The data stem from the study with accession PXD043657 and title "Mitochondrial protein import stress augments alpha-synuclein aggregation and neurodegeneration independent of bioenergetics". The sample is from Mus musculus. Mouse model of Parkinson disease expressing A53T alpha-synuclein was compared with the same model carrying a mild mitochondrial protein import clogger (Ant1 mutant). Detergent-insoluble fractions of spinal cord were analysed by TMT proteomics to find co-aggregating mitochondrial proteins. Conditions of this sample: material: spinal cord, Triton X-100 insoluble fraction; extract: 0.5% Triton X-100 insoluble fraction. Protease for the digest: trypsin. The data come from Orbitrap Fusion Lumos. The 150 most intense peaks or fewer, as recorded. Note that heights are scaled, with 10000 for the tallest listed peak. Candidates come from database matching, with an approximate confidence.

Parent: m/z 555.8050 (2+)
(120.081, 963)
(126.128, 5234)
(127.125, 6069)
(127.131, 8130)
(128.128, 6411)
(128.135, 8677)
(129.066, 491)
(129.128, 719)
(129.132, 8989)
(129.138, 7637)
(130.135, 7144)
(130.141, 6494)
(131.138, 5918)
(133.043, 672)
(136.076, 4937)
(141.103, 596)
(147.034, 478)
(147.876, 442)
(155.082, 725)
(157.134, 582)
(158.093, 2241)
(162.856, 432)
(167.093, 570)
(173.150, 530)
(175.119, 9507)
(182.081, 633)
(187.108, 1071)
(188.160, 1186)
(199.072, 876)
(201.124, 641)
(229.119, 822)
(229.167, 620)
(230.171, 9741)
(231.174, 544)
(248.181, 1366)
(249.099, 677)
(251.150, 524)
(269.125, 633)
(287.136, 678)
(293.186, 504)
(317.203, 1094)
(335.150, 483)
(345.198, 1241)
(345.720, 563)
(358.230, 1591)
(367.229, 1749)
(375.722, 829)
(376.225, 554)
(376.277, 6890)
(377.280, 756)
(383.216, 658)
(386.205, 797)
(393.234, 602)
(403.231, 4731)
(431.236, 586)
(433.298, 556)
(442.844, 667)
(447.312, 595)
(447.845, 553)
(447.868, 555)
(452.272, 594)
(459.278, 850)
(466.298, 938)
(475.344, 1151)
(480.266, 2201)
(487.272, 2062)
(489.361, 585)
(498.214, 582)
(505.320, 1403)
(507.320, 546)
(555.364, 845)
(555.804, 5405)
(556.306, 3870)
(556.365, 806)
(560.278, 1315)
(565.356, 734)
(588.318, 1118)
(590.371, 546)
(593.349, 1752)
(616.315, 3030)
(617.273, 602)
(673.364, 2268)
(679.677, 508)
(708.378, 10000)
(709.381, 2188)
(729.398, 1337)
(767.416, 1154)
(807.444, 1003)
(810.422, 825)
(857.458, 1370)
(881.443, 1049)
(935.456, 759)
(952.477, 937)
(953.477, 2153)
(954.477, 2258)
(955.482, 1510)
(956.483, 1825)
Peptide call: (+229.16)-SYIDVER
Match confidence: high, 95%
Next best: -
Modifications: a TMT 6/10/11-plex tag on the N-terminus
Formula: C46[13C]4H80N11[15N]O16
Calculated mass: 1109.5920 Da
From protein: Fc receptor-like S, scavenger receptor (Fcrl2, Q91YK7)
Protein's organism: Mus musculus
Stretches of unproven order: none
Fragment ions:
  126.13 tag reporter
  127.13 tag reporter
  127.13 tag reporter
  128.13 tag reporter
  128.14 tag reporter
  129.13 tag reporter
  129.13 tag reporter
  129.14 tag reporter
  130.14 tag reporter
  130.14 tag reporter
  131.14 tag reporter
  136.08 imm. Y
  158.09 y1-NH3
  175.12 y1
  230.17 whole tag
  231.17 whole tag iso1
  287.14 y2-NH3
  317.20 b1
  386.21 y3-NH3
  403.23 y3
  452.27 a2
  480.27 b2
  555.80 p²⁺
  556.31 p²⁺ iso1
  565.36 a3
  593.35 b3
  708.38 b4
  709.38 b4 iso1
  807.44 b5
Probably mixed in: (+229.16)-QEELQHLEQQR [z=3] - y3 431.24, b2 487.27, y4 560.28, b3 616.32, y5 673.36, b4 729.40, y6 810.42, b5 857.46